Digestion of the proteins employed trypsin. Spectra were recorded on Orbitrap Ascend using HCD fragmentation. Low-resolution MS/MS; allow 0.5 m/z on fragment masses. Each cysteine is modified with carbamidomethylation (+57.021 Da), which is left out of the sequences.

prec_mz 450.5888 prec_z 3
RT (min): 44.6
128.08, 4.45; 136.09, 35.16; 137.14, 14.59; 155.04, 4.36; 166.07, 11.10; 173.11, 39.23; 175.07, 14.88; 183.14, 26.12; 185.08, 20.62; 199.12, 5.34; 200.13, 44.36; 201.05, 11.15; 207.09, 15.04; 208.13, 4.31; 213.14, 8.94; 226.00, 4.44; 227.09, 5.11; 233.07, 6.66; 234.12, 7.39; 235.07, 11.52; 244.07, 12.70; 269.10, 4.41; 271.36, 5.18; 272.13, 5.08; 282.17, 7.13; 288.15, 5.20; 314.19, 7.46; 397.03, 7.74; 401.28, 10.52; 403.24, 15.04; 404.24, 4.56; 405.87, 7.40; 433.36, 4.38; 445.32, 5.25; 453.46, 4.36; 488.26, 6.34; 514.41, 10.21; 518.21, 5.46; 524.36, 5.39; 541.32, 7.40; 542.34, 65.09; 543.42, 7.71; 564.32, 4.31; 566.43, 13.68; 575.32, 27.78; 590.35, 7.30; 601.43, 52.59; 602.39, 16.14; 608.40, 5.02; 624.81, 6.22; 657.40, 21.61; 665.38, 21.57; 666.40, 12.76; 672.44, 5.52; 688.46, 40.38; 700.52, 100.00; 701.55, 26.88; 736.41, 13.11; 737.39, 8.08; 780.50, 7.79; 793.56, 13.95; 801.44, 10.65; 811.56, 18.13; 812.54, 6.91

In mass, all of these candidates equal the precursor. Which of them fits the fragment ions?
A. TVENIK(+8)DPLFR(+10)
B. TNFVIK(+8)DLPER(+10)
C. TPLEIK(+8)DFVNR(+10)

A = TVENIK(+8)DPLFR(+10). In terms of matched b and y ions, the counts are 12 for A, 5 for B and 4 for C.

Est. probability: 99%
Labelled peaks: y1+ (185.08); y3+ (445.32); y4+ (542.34); y5+ (657.40); y6+ (793.56); y9++ (575.32); y10++ (624.81); b8++ (453.46); y2-H2O+ (314.19); y4-H2O+ (524.36); y9-H2O++ (566.43); b2-H2O+ (183.14); a2+ (173.11); y4+ isotope (543.42)